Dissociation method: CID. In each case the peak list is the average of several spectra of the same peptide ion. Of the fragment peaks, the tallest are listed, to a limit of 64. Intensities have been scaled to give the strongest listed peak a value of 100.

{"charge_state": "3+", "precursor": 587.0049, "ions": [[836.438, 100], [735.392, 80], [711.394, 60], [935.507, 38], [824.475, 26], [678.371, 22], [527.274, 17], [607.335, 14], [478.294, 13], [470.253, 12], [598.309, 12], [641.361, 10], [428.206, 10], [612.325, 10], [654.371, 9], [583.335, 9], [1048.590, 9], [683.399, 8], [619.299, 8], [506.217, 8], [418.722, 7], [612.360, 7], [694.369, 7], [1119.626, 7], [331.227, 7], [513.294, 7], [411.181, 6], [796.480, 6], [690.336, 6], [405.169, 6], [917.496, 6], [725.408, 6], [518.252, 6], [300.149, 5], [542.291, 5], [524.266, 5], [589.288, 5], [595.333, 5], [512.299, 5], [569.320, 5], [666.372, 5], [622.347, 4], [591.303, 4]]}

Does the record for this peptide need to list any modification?
No, none.

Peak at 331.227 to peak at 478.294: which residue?
Delta = 147.067; match: phenylalanine (F) (residue mass 147.068).

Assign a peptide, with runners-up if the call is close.
AVLQDIAIVTGAEFLAK
Estimated probability: 99%

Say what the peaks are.
mz,ion
331.227,y3
478.294,y4
607.335,y5
678.371,y6
735.392,y7
836.438,y8
418.722,y8++
935.507,y9
1048.590,y10
1119.626,y11
527.274,b5
711.394,b7
824.475,b8
917.496,y9-H2O
622.347,b6-H2O
694.369,b7-NH3
683.399,a7
796.480,a8
300.149,DIA internal
405.169,GAEF internal
428.206,QDIA internal
470.253,LQDI internal

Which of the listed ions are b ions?
b5, b7 and b8.